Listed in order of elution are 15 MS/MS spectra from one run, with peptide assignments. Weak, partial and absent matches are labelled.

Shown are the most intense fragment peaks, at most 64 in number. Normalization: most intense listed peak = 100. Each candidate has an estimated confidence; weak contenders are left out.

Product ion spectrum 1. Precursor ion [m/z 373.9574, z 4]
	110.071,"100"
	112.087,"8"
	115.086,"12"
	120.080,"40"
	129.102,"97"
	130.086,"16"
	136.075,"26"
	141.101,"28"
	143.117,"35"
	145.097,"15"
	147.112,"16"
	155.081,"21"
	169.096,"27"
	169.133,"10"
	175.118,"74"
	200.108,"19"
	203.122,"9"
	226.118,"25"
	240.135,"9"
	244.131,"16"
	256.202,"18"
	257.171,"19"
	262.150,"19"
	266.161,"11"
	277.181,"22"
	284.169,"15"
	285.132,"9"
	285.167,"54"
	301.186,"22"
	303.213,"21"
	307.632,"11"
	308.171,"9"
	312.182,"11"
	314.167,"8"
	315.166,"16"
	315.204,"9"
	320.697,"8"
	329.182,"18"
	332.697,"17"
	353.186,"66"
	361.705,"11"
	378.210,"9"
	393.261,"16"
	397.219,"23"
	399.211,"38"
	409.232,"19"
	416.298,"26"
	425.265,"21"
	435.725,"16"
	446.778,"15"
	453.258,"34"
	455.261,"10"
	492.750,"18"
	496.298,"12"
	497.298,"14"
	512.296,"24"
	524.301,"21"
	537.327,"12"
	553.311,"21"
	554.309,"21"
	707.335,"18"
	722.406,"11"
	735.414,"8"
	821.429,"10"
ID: LK(+14.02)HMVDDKIHSR (prob. 0.85); alternatively something else (prob. 0.15)
Bonds covered: 10 of 11
Protein: DNA-directed RNA polymerase II subunit RPB2 (POLR2B, P30876)
Precursor neutral mass: 1491.800 Da
Assignments:
m/z 175.118: y1
m/z 262.150: y2
m/z 399.211: y3
m/z 200.108: y3++
m/z 512.296: y4
m/z 320.697: y5++
m/z 378.210: y6++
m/z 435.725: y7++
m/z 256.202: b2
m/z 393.261: b3
m/z 524.301: b4
m/z 312.182: y5-NH3++
m/z 110.071: imm(H)
m/z 112.087: imm(R-NH3)

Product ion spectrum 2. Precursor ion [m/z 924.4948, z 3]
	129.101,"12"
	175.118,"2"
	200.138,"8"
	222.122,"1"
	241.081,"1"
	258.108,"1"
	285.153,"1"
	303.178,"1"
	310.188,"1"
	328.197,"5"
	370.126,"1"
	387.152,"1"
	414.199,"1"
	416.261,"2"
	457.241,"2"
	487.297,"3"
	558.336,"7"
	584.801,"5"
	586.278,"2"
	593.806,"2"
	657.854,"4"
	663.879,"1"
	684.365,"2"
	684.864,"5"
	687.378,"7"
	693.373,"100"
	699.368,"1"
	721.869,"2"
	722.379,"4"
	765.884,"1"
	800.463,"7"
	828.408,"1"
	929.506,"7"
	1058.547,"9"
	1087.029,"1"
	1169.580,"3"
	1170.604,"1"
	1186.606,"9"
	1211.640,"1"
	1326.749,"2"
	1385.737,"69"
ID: KAGALLM(+15.99)DLETPEEMQARSLGRPIK selected as M+1 (prob. 0.35); alternatively something else (prob. 0.65)
Precursor neutral mass: 2770.463 Da (M+1 peak)
Assignments:
m/z 200.138: b2
m/z 328.197: b4
m/z 929.506: b9
m/z 1058.547: b10
m/z 129.101: y1-H2O
m/z 684.864: y12-NH3++
m/z 310.188: b4-H2O
m/z 684.365: b7-NH3
m/z 1385.737: parent++

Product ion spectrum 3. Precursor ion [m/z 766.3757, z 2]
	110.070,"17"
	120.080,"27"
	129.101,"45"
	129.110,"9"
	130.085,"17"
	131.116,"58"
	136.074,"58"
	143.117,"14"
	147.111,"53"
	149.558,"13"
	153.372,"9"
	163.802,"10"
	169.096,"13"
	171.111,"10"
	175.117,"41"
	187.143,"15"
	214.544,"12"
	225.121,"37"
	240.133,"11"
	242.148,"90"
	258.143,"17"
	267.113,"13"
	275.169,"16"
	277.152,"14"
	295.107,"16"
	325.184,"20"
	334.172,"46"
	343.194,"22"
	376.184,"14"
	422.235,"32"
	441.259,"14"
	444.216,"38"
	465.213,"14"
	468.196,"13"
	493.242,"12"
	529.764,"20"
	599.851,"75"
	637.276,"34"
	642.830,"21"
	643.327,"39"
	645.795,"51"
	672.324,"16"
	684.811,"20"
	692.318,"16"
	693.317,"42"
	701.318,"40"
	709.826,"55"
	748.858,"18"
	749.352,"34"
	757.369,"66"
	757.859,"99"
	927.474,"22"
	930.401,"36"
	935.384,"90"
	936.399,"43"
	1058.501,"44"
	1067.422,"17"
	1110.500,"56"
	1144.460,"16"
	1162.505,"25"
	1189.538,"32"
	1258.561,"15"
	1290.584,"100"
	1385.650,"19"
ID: LQTMKEELDFQK and a sodium ion in place of a proton (+21.982 Da), position not fixed by the fragments (prob. 0.90)
Protein: Prelamin-A/C (LMNA, P02545)
Precursor neutral mass: 1530.737 Da
Assignments:
m/z 147.111: y1
m/z 275.169: y2
m/z 422.235: y3
m/z 672.324: y5
m/z 930.401: y7
m/z 1058.501: y8
m/z 1189.538: y9
m/z 1290.584: y10
m/z 645.795: y10++
m/z 709.826: y11++
m/z 242.148: b2
m/z 343.194: b3
m/z 1110.500: b9
m/z 693.317: b11++
m/z 129.101: y1-H2O
m/z 130.085: y1-NH3
m/z 258.143: y2-NH3
m/z 637.276: y10-NH3++
m/z 701.318: y11-NH3++
m/z 225.121: b2-NH3
m/z 325.184: b3-H2O
m/z 684.811: b11-NH3++
m/z 757.369: parent-H2O++
m/z 757.859: parent-NH3++
m/z 120.080: imm(F)

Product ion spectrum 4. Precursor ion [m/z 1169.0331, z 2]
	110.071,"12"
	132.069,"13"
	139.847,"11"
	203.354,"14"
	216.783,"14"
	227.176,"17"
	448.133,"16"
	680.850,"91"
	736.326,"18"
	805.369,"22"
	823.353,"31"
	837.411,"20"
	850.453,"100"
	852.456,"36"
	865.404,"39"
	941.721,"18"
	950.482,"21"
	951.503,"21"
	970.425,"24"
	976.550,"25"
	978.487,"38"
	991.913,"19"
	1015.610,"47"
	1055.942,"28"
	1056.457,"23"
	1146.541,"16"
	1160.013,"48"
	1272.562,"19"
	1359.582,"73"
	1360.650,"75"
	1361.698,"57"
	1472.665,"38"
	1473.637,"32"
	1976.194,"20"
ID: LLEGEDAHLSSSQFSS(+27.99)GSQSSR (prob. 0.10); alternatively LLEGEDAHLSSSQFSSGSQS(+27.99)SR (prob. 0.10); alternatively LLEGEDAHLSSSQFSSGSQSS(+27.99)R (prob. 0.10); alternatively LLEGEDAHLSSSQFSSGS(+27.99)QSSR (prob. 0.10); alternatively something else (prob. 0.60)
Precursor neutral mass: 2336.052 Da
Assignments for the first candidate:
m/z 736.326: y7
m/z 823.353: y8
m/z 970.425: y9
m/z 1272.562: y12
m/z 1359.582: y13
m/z 1472.665: y14
m/z 805.369: y15++
m/z 1055.942: y20++
m/z 227.176: b2
m/z 865.404: b8
m/z 978.487: b9
m/z 837.411: a8
m/z 1160.013: parent-H2O++
m/z 110.071: imm(H)

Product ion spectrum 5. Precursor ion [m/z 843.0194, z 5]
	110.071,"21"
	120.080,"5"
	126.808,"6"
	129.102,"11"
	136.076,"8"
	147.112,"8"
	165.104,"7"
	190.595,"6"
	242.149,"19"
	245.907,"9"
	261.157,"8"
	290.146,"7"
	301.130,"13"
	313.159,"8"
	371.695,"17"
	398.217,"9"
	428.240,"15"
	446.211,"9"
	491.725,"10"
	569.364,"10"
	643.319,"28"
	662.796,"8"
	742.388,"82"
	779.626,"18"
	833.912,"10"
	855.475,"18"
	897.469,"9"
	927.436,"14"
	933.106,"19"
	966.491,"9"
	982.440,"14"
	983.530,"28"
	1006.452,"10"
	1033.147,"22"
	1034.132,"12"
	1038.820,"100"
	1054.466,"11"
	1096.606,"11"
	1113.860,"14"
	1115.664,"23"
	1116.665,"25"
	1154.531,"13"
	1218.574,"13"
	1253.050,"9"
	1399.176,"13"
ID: HYQTLVIQLPGYPQHQTVTTTEITHHGTC[+71.0371]QDVNHNK selected as M+1 (prob. 0.65); alternatively HYQTLVIQLPGYPQHQTVTTTEITHHGTC[+71.0371]QDVN[+0.9840]HNK (prob. 0.15); alternatively something else (prob. 0.20)
Protein: Desmoplakin (DSP, P15924)
Precursor neutral mass: 4210.061 Da (M+1 peak)
Assignments for the first candidate:
m/z 147.112: y1
m/z 261.157: y2
m/z 398.217: y3
m/z 1399.176: y24++
m/z 933.106: y24+++
m/z 1006.452: y26+++
m/z 1038.820: y27+++
m/z 301.130: b2
m/z 643.319: b5
m/z 742.388: b6
m/z 371.695: b6++
m/z 855.475: b7
m/z 428.240: b7++
m/z 983.530: b8
m/z 1096.606: b9
m/z 129.102: y1-H2O
m/z 313.159: b5-H2O++
m/z 966.491: b8-NH3
m/z 242.149: internal IQ
m/z 110.071: imm(H)
m/z 136.076: imm(Y)

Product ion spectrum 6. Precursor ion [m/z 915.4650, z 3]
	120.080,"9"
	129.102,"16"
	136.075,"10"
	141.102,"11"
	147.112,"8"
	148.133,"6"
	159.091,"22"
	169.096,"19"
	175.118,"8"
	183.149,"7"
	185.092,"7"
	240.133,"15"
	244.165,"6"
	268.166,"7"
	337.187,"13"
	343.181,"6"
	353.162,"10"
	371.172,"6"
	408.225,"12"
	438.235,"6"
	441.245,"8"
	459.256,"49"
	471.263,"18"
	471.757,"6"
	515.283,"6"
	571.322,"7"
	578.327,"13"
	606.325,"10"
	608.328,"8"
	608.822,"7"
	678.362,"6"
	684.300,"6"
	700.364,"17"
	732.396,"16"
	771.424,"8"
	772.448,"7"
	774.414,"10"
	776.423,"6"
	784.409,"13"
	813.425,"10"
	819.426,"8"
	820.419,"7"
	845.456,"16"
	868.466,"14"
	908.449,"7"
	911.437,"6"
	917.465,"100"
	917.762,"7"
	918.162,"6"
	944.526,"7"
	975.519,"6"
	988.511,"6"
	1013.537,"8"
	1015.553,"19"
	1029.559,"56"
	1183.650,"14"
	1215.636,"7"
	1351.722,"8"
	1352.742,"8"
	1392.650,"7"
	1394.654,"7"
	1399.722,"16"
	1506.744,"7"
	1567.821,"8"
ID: APAPLQFGGLRGSAPFSEKN(+0.98)EQTPSR selected as M+1 (prob. 0.30); alternatively APAPLQFGGLRGSAPFSEKNEQ(+0.98)TPSR selected as M+1 (prob. 0.10); alternatively something else (prob. 0.60)
Precursor neutral mass: 2743.373 Da (M+1 peak)
Assignments for the first candidate:
m/z 175.118: y1
m/z 169.096: b2
m/z 240.133: b3
m/z 337.187: b4
m/z 578.327: b6
m/z 1567.821: b16
m/z 819.426: b17-NH3++
m/z 141.102: a2
m/z 120.080: imm(F)

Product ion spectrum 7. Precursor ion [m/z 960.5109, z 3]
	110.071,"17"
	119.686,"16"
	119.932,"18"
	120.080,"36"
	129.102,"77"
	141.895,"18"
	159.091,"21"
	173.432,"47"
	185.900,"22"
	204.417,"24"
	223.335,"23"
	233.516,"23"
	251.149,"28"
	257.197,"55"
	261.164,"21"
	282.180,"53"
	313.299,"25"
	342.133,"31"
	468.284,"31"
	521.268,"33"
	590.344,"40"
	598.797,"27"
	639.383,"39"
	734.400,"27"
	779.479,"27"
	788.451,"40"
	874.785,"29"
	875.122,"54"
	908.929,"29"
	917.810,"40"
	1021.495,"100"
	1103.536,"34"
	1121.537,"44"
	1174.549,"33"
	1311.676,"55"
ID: KKPALVSIPEDVVQAEAGGMHTVC[+71.0371]LSK selected as M+1 (prob. 0.90)
Protein: Regulator of chromosome condensation (RCC1, P18754)
Precursor neutral mass: 2878.511 Da (M+1 peak)
Assignments:
m/z 521.268: y4
m/z 1103.536: y10
m/z 1174.549: y11
m/z 1021.495: y19++
m/z 1121.537: y21++
m/z 1311.676: y25++
m/z 257.197: b2
m/z 129.102: b2++
m/z 639.383: b12++
m/z 788.451: b15++
m/z 282.180: internal PAL
m/z 468.284: internal PALVS
m/z 110.071: imm(H)

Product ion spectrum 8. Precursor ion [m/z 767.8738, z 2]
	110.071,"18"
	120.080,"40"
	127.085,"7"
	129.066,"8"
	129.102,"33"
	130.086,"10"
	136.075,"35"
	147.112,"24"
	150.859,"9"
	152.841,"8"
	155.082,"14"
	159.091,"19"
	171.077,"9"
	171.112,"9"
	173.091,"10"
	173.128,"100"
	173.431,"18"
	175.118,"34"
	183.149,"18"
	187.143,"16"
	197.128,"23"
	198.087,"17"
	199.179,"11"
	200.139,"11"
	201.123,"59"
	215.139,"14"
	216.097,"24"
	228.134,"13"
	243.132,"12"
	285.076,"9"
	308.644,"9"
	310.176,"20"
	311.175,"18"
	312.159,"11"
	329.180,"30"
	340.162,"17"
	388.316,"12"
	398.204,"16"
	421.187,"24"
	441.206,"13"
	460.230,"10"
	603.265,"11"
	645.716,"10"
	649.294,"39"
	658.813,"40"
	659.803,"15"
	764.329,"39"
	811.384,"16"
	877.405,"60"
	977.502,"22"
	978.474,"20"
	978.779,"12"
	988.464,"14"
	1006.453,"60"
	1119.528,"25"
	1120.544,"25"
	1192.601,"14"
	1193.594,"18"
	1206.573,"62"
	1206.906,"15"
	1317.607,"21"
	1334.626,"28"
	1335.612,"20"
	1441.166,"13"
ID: TVQSLEIDLDS(+27.99)MR (prob. 0.85); alternatively something else (prob. 0.15)
Bonds covered: 9 of 12
Protein: Keratin, type I cytoskeletal 18 (KRT18, P05783)
Precursor neutral mass: 1533.733 Da
Assignments:
m/z 175.118: y1
m/z 421.187: y3
m/z 649.294: y5
m/z 764.329: y6
m/z 877.405: y7
m/z 1006.453: y8
m/z 1119.528: y9
m/z 1206.573: y10
m/z 1334.626: y11
m/z 201.123: b2
m/z 329.180: b3
m/z 1317.607: y11-NH3
m/z 658.813: y11-H2O++
m/z 311.175: b3-H2O
m/z 312.159: b3-NH3
m/z 398.204: b4-H2O
m/z 173.128: a2
m/z 198.087: internal QS-H2O
m/z 200.139: internal VQ-CO
m/z 215.139: internal LE-CO
m/z 216.097: internal QS
m/z 228.134: internal VQ
m/z 243.132: internal LE

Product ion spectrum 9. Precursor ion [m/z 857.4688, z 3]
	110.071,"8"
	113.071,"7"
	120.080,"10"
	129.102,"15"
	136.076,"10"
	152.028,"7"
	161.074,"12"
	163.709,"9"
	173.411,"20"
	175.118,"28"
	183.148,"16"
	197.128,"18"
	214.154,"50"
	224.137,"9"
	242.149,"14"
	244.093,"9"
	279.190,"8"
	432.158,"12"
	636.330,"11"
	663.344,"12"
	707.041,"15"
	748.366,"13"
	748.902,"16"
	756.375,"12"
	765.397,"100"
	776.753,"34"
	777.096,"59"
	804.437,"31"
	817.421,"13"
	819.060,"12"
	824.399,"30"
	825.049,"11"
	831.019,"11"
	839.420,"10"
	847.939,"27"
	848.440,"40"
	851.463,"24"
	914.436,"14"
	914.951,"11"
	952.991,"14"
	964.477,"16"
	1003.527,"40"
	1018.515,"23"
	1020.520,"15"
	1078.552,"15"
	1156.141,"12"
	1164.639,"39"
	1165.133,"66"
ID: QLPLLTSALHGLQQ(+0.98)QHPAFSGVAR (prob. 0.30); alternatively QLPLLTSALHGLQQQ(+0.98)HPAFSGVAR (prob. 0.25); alternatively QLPLLTSALHGLQ(+0.98)QQHPAFSGVAR (prob. 0.25); alternatively something else (prob. 0.20)
Precursor neutral mass: 2569.385 Da
Assignments for the first candidate:
m/z 175.118: y1
m/z 804.437: y8
m/z 817.421: y15++
m/z 952.991: y18++
m/z 1003.527: y19++
m/z 1165.133: y22++
m/z 242.149: b2
m/z 1156.141: y22-H2O++
m/z 224.137: b2-H2O
m/z 214.154: a2
m/z 851.463: parent-H2O+++
m/z 110.071: imm(H)
m/z 120.080: imm(F)

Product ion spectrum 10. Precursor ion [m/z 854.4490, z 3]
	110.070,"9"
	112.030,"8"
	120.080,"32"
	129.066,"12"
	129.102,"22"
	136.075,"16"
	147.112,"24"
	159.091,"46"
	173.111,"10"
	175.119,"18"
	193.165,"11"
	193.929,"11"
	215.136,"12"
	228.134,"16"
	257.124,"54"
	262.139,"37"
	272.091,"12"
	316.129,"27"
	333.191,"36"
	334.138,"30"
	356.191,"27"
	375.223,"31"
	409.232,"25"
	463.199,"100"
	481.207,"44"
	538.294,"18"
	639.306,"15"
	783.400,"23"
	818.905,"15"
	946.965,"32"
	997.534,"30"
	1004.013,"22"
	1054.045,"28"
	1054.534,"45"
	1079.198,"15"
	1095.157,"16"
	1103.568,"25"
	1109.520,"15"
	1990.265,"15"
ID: AGQVVTIWAAGAGATHS(+27.99)PPTDLVWK (prob. 0.15); alternatively AGQVVTIWAAGAGATHSPPT(+27.99)DLVWK (prob. 0.10); alternatively AGQVVTIWAAGAGAT(+27.99)HSPPTDLVWK (prob. 0.10); alternatively something else (prob. 0.65)
Precursor neutral mass: 2560.325 Da
Assignments for the first candidate:
m/z 147.112: y1
m/z 333.191: y2
m/z 946.965: y18++
m/z 1054.045: y20++
m/z 1103.568: y21++
m/z 129.066: b2
m/z 257.124: b3
m/z 356.191: b4
m/z 997.534: b10
m/z 129.102: y1-H2O
m/z 538.294: b6-H2O
m/z 110.070: imm(H)
m/z 159.091: imm(W)

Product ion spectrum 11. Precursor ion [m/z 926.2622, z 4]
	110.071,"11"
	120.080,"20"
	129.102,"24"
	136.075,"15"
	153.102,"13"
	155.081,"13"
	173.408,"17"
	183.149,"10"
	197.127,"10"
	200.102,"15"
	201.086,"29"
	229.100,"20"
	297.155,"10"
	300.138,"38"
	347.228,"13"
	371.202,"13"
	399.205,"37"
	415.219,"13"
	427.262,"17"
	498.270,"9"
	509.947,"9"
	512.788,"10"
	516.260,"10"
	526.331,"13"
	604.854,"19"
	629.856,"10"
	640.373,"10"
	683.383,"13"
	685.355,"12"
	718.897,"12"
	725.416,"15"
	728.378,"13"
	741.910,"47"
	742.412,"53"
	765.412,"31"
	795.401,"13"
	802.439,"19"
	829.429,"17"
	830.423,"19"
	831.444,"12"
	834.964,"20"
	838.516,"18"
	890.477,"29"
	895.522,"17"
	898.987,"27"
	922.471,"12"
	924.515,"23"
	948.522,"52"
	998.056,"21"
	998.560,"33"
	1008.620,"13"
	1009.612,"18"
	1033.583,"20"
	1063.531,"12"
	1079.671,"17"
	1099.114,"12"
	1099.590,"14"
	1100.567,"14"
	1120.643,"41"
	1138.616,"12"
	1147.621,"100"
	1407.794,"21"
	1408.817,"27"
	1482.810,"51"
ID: VKAQVQALGLAEAQPMAVVQSVPGAHPVPVYAFSIK selected as M+1 (prob. 0.99)
Bonds covered: 18 of 35
Protein: Protein PML (PML, P29590)
Precursor neutral mass: 3701.020 Da (M+1 peak)
Assignments:
m/z 347.228: y3
m/z 924.515: y8
m/z 1120.643: y10
m/z 1482.810: y14
m/z 741.910: y14++
m/z 834.964: y16++
m/z 898.987: y17++
m/z 948.522: y18++
m/z 998.056: y19++
m/z 1033.583: y20++
m/z 1147.621: y22++
m/z 765.412: y22+++
m/z 427.262: b4
m/z 526.331: b5
m/z 838.516: b8
m/z 895.522: b9
m/z 1008.620: b10
m/z 1079.671: b11
m/z 604.854: b12++
m/z 640.373: b13++
m/z 1407.794: b14
m/z 129.102: y1-H2O
m/z 890.477: y17-NH3++
m/z 1138.616: y22-H2O++
m/z 155.081: internal PG
m/z 197.127: internal VP
m/z 200.102: internal AQ
m/z 201.086: internal AE
m/z 229.100: internal PM
m/z 297.155: internal AQP
m/z 300.138: internal PMA
m/z 399.205: internal PMAV
m/z 110.071: imm(H)
m/z 120.080: imm(F)
m/z 136.075: imm(Y)
m/z 742.412: y14++ isotope
m/z 998.560: y19++ isotope

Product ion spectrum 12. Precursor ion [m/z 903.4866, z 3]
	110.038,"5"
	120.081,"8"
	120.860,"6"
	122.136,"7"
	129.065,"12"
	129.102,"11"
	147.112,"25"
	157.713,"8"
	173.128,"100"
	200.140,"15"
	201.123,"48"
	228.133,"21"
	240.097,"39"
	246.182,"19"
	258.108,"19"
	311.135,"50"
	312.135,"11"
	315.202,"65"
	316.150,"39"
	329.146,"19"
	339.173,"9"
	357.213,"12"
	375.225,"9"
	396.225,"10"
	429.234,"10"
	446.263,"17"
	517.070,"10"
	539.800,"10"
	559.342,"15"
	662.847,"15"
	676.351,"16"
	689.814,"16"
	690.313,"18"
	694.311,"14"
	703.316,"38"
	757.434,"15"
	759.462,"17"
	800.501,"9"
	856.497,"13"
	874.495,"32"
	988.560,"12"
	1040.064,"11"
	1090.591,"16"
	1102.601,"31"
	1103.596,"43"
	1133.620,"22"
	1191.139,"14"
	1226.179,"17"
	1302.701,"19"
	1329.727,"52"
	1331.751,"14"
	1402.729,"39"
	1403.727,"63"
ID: EQALSTLQLEHTSTQ(+0.98)ALVSELLPAK (prob. 0.40); alternatively EQALSTLQLEHTSTQALVSELLPAK selected as M+1 (prob. 0.20); alternatively EQALSTLQ(+0.98)LEHTSTQALVSELLPAK (prob. 0.20); alternatively something else (prob. 0.20)
Protein: Nuclear mitotic apparatus protein 1 (NUMA1, Q14980)
Precursor neutral mass: 2707.438 Da
Assignments for the first candidate:
m/z 147.112: y1
m/z 315.202: y3
m/z 757.434: y7
m/z 856.497: y8
m/z 1040.064: y19++
m/z 1090.591: y20++
m/z 1226.179: y23++
m/z 258.108: b2
m/z 329.146: b3
m/z 676.351: b12++
m/z 129.102: y1-H2O
m/z 200.140: y2-H2O
m/z 201.123: y2-NH3
m/z 240.097: b2-H2O
m/z 311.135: b3-H2O
m/z 316.150: internal VSE
m/z 429.234: internal LVSE

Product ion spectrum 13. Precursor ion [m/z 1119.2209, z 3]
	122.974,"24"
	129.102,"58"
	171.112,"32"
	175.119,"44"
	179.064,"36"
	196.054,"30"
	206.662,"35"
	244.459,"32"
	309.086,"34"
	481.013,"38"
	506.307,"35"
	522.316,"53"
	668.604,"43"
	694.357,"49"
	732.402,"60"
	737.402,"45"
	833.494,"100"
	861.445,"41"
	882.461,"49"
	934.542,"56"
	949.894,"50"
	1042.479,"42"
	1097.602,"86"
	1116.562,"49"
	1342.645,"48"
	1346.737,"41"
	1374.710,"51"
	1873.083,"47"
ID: GKSQAFLEMASEEAAVTMVNYYTPITPHLR selected as M+1 (prob. 0.90)
Bonds covered: 9 of 29
Protein: Polypyrimidine tract-binding protein 3 (PTBP3, O95758)
Precursor neutral mass: 3354.641 Da (M+1 peak)
Assignments:
m/z 175.119: y1
m/z 522.316: y4
m/z 833.494: y7
m/z 934.542: y8
m/z 1097.602: y9
m/z 1374.710: y11
m/z 737.402: y12++
m/z 732.402: b7
m/z 861.445: b8
m/z 171.112: internal AV

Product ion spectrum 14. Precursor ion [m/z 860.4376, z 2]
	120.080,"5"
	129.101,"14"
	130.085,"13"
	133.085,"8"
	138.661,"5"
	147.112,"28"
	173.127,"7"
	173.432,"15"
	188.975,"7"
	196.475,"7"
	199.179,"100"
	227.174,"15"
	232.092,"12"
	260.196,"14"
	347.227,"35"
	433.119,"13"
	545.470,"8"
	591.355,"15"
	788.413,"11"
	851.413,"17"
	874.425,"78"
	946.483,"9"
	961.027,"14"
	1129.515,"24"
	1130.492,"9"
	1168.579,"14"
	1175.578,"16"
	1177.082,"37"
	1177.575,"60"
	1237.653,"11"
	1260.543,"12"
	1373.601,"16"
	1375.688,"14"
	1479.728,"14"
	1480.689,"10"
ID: SGSLSLTQFADMISLK with a sodium ion in place of a proton (+21.982 Da); the site is not settled (prob. 0.90)
Protein: Desmoplakin (DSP, P15924)
Precursor neutral mass: 1718.861 Da
Assignments:
m/z 147.112: y1
m/z 260.196: y2
m/z 347.227: y3
m/z 591.355: y5
m/z 946.483: y8
m/z 1175.578: y10
m/z 1375.688: y12
m/z 788.413: y14++
m/z 232.092: b3
m/z 1129.515: b11
m/z 1260.543: b12
m/z 129.101: y1-H2O
m/z 130.085: y1-NH3
m/z 851.413: parent-H2O++
m/z 120.080: imm(F)

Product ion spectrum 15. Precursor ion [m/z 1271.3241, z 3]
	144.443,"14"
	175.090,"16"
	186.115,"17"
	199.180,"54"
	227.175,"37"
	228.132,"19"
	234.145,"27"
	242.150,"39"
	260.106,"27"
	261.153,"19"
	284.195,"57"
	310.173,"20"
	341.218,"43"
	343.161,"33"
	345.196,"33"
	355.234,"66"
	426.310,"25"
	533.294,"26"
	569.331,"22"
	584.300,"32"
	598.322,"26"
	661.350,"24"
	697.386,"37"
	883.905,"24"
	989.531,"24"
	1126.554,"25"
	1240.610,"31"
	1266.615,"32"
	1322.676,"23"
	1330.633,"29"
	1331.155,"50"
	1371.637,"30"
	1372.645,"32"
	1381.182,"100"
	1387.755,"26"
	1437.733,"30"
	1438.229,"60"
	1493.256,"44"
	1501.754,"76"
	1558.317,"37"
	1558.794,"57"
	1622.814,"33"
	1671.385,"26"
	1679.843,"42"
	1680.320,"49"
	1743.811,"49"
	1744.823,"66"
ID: IIGAVDQIQLTQAQLEERQ(+0.98)AEMEGAVQSIQGELSK (prob. 0.40); alternatively IIGAVDQIQLTQAQ(+0.98)LEERQAEMEGAVQSIQGELSK (prob. 0.35); alternatively something else (prob. 0.25)
Precursor neutral mass: 3810.950 Da
Assignments for the first candidate:
m/z 234.145: y2
m/z 533.294: y5
m/z 661.350: y6
m/z 989.531: y9
m/z 1266.615: y23++
m/z 1330.633: y24++
m/z 1381.182: y25++
m/z 1437.733: y26++
m/z 1501.754: y27++
m/z 1679.843: y30++
m/z 227.175: b2
m/z 284.195: b3
m/z 355.234: b4
m/z 569.331: b6
m/z 697.386: b7
m/z 1372.645: y25-NH3++
m/z 1493.256: y27-NH3++
m/z 199.180: a2
m/z 242.150: internal QI
m/z 341.218: internal IGAV
m/z 343.161: internal VDQ
m/z 1438.229: y26++ isotope

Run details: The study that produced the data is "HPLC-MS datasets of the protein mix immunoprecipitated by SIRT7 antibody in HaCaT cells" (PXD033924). The sample material stems from Homo sapiens. The study asks which proteins interact with the deacetylase SIRT7 in human keratinocytes, as part of work on how resveratrol protects skin from radiation injury. SIRT7 was immunoprecipitated from HaCaT cells without irradiation or after 8 Gy X-ray irradiation, and the co-precipitated proteins were identified by LC-MS/MS. Experimental condition: strain: HaCaT; material: keratinocyte cell lysate; medium: DMEM with 10% fetal bovine serum. Proteolysis was carried out with trypsin. Instrument used: Orbitrap Fusion. Fragmentation used: HCD.